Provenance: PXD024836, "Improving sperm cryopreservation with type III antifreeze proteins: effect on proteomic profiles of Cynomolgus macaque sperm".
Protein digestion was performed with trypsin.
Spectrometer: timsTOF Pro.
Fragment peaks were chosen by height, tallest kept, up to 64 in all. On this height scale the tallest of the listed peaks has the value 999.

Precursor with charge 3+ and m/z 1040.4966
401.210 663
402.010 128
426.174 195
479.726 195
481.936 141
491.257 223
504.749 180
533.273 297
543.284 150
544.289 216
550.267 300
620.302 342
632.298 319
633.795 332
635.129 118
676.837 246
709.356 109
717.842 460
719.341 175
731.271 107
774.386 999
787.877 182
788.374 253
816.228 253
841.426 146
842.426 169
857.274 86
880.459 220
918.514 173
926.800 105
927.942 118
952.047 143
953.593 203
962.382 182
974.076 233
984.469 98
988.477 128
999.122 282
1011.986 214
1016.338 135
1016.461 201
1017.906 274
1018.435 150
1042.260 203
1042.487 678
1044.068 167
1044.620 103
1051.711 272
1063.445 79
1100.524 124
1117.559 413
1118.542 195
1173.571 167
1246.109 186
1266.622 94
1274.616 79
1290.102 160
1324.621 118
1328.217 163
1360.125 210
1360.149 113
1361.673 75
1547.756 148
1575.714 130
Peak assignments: [(401.210, "y3 +PER"), (543.284, "y5 +AA"), (1016.461, "y9"), (841.426, "b9"), (633.795, "b13++"), (717.842, "b15++ +PA"), (1547.756, "b16 +L"), (774.386, "b16++"), (1324.621, "b26++"), (1360.149, "b27++ +A"), (426.174, "int(PC[Carbamidomethyl]PA)")]
Assignment: VPHPGGAPQPC[Carbamidomethyl]PAPALPISQMQEESAAPER 0.90
Modified residues: carbamidomethylation on C11; Molecular formula: C134H211N39O43S2; Monoisotopic mass: 3118.4964 Da; Explained intensity: 26%; Cleavages seen: 8 of 29; Neutral mass: 3118.468 Da